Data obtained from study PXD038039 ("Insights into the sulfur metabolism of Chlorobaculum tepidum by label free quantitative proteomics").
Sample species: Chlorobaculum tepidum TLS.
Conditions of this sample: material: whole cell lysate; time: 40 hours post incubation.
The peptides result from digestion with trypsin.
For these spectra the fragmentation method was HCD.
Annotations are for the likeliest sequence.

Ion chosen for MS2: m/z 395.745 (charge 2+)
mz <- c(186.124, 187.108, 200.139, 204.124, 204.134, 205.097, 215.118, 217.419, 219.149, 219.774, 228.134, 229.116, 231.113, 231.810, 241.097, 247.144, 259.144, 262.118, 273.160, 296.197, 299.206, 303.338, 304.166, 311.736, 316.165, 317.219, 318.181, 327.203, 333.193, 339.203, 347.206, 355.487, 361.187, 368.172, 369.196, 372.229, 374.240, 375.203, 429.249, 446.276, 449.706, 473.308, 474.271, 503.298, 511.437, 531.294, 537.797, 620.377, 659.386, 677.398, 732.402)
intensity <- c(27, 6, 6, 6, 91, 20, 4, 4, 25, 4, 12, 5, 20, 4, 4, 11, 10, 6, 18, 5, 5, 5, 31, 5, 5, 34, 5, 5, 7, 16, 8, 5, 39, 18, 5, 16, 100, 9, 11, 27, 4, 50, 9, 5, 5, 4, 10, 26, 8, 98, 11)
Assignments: y_2 = 204.134, y_4 = 318.181, y_7 = 677.398, y_7(2+) = 339.203, b_3 = 374.240, b_4 = 473.308, y_2-H2O = 186.124, y_2-NH3 = 187.108, internal FV-CO = 219.149, internal FV = 247.144, internal FVG = 304.166, internal FVGG = 361.187
Interpretation: ILFVGGGK [40%]